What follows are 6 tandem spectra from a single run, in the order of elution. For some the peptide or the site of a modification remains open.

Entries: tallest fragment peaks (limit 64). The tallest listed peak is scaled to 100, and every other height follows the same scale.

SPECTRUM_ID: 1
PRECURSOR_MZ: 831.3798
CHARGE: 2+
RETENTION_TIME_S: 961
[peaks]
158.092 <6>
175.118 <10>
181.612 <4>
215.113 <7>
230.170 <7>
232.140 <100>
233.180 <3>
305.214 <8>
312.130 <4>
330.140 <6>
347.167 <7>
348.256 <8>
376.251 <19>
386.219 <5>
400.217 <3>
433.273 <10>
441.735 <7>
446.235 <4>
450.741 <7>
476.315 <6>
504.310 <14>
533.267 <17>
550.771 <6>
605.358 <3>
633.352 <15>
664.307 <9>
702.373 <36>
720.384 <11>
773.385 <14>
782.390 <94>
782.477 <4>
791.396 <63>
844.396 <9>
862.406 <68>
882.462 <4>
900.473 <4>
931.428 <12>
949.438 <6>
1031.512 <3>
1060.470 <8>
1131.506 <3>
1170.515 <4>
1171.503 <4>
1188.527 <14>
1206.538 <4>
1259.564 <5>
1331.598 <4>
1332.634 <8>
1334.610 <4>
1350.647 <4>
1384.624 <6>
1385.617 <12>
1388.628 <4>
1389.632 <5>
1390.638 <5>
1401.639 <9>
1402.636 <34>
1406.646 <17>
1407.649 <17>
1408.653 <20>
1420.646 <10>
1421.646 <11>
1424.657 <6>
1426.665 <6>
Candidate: (tmtpro)-AGAES(ph)PTMSVDGR
ID confidence: 98%
Also possible: none
Cleavages seen: 11 of 12
Peak labels: 232.140 -> y2, 782.390 -> precursor-H3PO4++, 862.406 -> y8, 702.373 -> b5-H3PO4, 376.251 -> b1, 533.267 -> y5, 633.352 -> b4, 1188.527 -> y12-H3PO4, 504.310 -> b3, 931.428 -> y9-H3PO4, 175.118 -> y1, 433.273 -> b2, 844.396 -> y8-H2O, 664.307 -> y6, 348.256 -> a1, 1332.634 -> b11-H3PO4, 305.214 -> whole tag, 1060.470 -> y10-H3PO4, 215.113 -> y2-NH3, 347.167 -> y3, 476.315 -> a3, 330.140 -> y3-NH3, 158.092 -> y1-NH3, 900.473 -> b7-H3PO4, 446.235 -> y4, 1031.512 -> b8-H3PO4, 1131.506 -> y11-H3PO4, 605.358 -> a4

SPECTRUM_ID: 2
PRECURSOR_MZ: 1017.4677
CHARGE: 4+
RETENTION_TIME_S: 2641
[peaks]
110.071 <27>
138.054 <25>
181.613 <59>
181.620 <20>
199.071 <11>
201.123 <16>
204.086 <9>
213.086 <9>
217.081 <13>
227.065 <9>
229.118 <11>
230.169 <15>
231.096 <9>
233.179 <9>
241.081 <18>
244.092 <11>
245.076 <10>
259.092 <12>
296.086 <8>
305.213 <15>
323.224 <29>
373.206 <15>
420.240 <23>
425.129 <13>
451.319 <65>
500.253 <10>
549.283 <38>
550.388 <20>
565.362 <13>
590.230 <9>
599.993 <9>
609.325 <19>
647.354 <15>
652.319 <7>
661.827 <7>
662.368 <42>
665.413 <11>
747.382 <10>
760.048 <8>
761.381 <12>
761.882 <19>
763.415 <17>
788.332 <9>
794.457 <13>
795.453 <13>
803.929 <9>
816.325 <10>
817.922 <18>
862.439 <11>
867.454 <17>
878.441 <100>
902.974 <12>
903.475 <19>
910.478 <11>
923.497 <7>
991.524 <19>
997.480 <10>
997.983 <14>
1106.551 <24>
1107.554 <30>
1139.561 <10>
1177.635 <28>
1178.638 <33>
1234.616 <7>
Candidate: (tmtpro)-DELTDLDQS(ph)NVTEETPEGEEHHPVADTENK(tmtpro)
ID confidence: 55%
Also possible: (tmtpro)-DELTDLDQSNVTEET(ph)PEGEEHHPVADTENK(tmtpro) 30%; (tmtpro)-DELTDLDQSNVT(ph)EETPEGEEHHPVADTENK(tmtpro) 5%
The fragments leave the site open.
Peak labels (first sequence): 878.441 -> b5, 451.319 -> y1, 662.368 -> b3, 549.283 -> b2, 1178.638 -> y8 isotope, 1107.554 -> b7 isotope, 1177.635 -> y8, 110.071 -> immonium H, 1106.551 -> b7, 420.240 -> b1, 991.524 -> b6, 763.415 -> b4, 305.213 -> whole tag, 565.362 -> y2, 795.453 -> y4, 910.478 -> y5, 1234.616 -> b8

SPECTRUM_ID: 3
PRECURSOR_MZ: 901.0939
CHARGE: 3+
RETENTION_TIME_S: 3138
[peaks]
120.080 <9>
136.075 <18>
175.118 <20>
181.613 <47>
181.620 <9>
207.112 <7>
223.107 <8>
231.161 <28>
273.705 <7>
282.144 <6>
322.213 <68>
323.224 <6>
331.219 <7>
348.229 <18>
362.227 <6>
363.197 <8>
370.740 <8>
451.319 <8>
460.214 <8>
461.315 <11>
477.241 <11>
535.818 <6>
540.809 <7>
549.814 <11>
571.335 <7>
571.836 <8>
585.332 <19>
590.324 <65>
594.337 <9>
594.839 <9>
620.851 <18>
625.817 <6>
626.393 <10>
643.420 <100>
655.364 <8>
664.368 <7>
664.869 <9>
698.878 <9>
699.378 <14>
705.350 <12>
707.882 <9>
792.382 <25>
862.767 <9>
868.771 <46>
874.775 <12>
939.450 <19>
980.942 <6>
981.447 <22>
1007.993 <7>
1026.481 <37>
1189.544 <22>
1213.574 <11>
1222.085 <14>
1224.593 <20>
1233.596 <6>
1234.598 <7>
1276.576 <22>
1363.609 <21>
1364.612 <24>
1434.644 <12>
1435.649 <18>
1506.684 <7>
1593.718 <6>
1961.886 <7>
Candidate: (tmtpro)-RLS(ph)PPSSSAASSYSFSDLNSTR
ID confidence: 99%
Also possible: none
Cleavages seen: 14 of 21
Peak labels: 643.420 -> b3-H3PO4, 322.213 -> b3-H3PO4++, 590.324 -> y5, 1026.481 -> y9, 231.161 -> b1++, 792.382 -> y7, 1364.612 -> y12 isotope, 1276.576 -> y11, 1189.544 -> y10, 1363.609 -> y12, 175.118 -> y1, 585.332 -> b9-H3PO4++, 939.450 -> y8, 136.075 -> immonium Y, 620.851 -> b10-H3PO4++, 1435.649 -> y13 isotope, 1434.644 -> y13, 705.350 -> y6, 549.814 -> b8-H3PO4++, 461.315 -> b1, 477.241 -> y4, 120.080 -> immonium F, 707.882 -> b12-H3PO4++, 664.869 -> b11-H3PO4++ isotope, 460.214 -> y4-NH3, 363.197 -> y3, 370.740 -> b4-H3PO4++, 664.368 -> b11-H3PO4++, 282.144 -> int PPS, 980.942 -> y19++

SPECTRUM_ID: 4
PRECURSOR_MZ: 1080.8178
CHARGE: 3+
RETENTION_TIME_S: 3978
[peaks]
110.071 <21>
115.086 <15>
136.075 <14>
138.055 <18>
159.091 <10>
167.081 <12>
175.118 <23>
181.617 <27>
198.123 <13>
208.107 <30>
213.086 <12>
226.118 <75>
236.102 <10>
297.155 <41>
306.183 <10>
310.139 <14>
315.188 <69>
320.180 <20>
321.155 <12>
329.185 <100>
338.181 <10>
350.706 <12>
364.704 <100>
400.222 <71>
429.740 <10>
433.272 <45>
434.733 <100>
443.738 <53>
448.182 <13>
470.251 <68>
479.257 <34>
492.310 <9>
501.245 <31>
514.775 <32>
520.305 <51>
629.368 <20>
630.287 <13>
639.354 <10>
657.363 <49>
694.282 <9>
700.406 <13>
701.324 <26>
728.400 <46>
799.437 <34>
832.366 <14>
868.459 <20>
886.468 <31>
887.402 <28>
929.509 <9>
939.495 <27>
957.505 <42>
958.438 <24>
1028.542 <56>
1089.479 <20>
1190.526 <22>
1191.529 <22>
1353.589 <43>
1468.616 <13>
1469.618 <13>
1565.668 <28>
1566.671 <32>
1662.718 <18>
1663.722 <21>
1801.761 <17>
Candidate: (tmtpro)-QSHAASAAPQASS(ph)PPDYTMAWAEYYR
ID confidence: 80%
Also possible: (tmtpro)-QSHAASAAPQAS(ph)SPPDYTMAWAEYYR 15%
The fragments leave the site open.
Peak labels (first sequence): 434.733 -> b6-H2O++, 364.704 -> b4++, 329.185 -> b3++, 226.118 -> int PQ, 400.222 -> b5++, 470.251 -> b7-H2O++, 1028.542 -> b8, 443.738 -> b6++, 520.305 -> b2, 657.363 -> b3, 728.400 -> b4, 433.272 -> b1, 1353.589 -> y10, 957.505 -> b7, 297.155 -> int APQ, 479.257 -> b7++, 799.437 -> b5, 514.775 -> b8++, 1566.671 -> y12 isotope, 501.245 -> y3, 886.468 -> b6, 887.402 -> y6, 1565.668 -> y12, 939.495 -> b7-H2O, 701.324 -> y5, 958.438 -> y7, 175.118 -> y1, 1191.529 -> y9 isotope, 1190.526 -> y9, 1663.722 -> y13 isotope, 110.071 -> immonium H, 1089.479 -> y8, 629.368 -> a3, 320.180 -> b3-H2O++, 868.459 -> b6-H2O, 1662.718 -> y13, 136.075 -> immonium Y, 310.139 -> int PPD, 1469.618 -> y11 isotope, 198.123 -> int PQ-CO, 1468.616 -> y11, 630.287 -> y4, 700.406 -> a4, 213.086 -> int PD, 321.155 -> y2-NH3, 639.354 -> b3-H2O, 159.091 -> immonium W, 338.181 -> y2, 492.310 -> a2, 929.509 -> a7

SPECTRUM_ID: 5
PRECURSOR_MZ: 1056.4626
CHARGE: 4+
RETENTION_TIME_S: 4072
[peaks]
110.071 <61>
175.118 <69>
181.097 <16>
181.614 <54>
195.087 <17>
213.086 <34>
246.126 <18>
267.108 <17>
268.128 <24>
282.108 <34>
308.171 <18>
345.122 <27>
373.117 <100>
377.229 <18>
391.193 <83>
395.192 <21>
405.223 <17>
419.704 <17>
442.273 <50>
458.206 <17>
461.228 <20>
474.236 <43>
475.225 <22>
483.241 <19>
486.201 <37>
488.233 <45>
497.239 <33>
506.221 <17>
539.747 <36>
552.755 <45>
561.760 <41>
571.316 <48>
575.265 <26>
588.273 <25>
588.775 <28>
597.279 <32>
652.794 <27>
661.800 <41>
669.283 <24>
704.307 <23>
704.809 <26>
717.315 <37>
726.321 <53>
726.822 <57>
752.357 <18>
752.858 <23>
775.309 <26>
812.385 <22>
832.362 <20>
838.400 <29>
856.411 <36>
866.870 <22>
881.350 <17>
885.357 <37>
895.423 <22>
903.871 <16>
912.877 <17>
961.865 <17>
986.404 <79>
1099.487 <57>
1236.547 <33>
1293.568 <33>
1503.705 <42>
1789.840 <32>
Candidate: (tmtpro)-HETS(ph)DHEAEEPDC(cam)IISEAPTSPLGHLTSEYDTDR
ID confidence: 70%
Also possible: (tmtpro)-HET(ph)SDHEAEEPDC(cam)IISEAPTSPLGHLTSEYDTDR 25%
The fragments leave the site open.
Peak labels (first sequence): 373.117 -> int PDC(cam), 391.193 -> y3, 986.404 -> y8, 175.118 -> y1, 110.071 -> immonium H, 726.822 -> b10-H3PO4++ isotope, 1099.487 -> y9, 726.321 -> b10-H3PO4++, 442.273 -> b1, 571.316 -> b2, 474.236 -> int C(cam)IIS, 1503.705 -> y13, 661.800 -> b9-H3PO4++, 561.760 -> b7-H3PO4++, 486.201 -> int PDC(cam)I, 885.357 -> y7, 856.411 -> b5-H3PO4, 213.086 -> int PD, 1236.547 -> y10, 497.239 -> b6-H3PO4++, 1293.568 -> y11, 597.279 -> b8-H3PO4++, 775.309 -> b10++, 669.283 -> y5, 752.858 -> y13++ isotope, 832.362 -> b12-H3PO4++, 308.171 -> int LGH, 752.357 -> y13++, 267.108 -> int HE, 195.087 -> int GH, 506.221 -> y4, 405.223 -> int PLGH, 881.350 -> b12++

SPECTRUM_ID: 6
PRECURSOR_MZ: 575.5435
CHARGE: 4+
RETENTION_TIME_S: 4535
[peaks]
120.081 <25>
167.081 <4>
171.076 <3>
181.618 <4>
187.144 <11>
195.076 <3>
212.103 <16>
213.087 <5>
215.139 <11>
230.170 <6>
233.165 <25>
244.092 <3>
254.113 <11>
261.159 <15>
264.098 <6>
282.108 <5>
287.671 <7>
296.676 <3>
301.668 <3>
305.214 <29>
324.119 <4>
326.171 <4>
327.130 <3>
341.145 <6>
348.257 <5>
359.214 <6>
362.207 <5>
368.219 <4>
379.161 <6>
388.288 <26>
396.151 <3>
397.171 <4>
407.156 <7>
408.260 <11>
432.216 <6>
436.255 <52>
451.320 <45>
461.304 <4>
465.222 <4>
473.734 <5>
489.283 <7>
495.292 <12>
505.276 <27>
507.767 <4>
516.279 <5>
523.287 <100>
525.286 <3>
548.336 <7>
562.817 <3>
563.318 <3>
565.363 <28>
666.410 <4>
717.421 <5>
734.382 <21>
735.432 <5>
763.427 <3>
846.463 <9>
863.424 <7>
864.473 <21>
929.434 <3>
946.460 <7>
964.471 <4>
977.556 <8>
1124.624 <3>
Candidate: (tmtpro)-MSPNETLFLES(ph)TNK(tmtpro)
ID confidence: 98%
Also possible: none
Cleavages seen: 8 of 13
Peak labels: 523.287 -> b2, 436.255 -> b1, 451.320 -> y1, 305.214 -> whole tag, 565.363 -> y2, 505.276 -> b2-H2O, 233.165 -> int LF-CO, 120.081 -> immonium F, 734.382 -> b4, 864.473 -> y5-H3PO4, 212.103 -> int PN, 261.159 -> int LF, 495.292 -> a2, 408.260 -> a1, 187.144 -> int TL-CO, 215.139 -> int TL, 977.556 -> y6-H3PO4, 548.336 -> y2-NH3, 946.460 -> b6-H2O, 863.424 -> b5, 489.283 -> y6-H3PO4++, 341.145 -> int PNE, 735.432 -> y4-H3PO4, 362.207 -> int TLF, 964.471 -> b6, 666.410 -> y3, 368.219 -> y4-H3PO4++, 244.092 -> int NE, 563.318 -> y7-H3PO4++ isotope, 1124.624 -> y7-H3PO4, 562.817 -> y7-H3PO4++

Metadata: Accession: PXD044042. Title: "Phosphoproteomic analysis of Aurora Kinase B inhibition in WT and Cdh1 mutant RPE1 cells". Sample species: Homo sapiens. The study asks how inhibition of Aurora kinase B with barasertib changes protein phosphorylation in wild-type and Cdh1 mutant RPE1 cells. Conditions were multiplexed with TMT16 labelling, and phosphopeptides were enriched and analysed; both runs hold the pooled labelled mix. Proteins were cut into peptides with trypsin. For these measurements the instrument was Orbitrap Eclipse and fragmentation was done by HCD.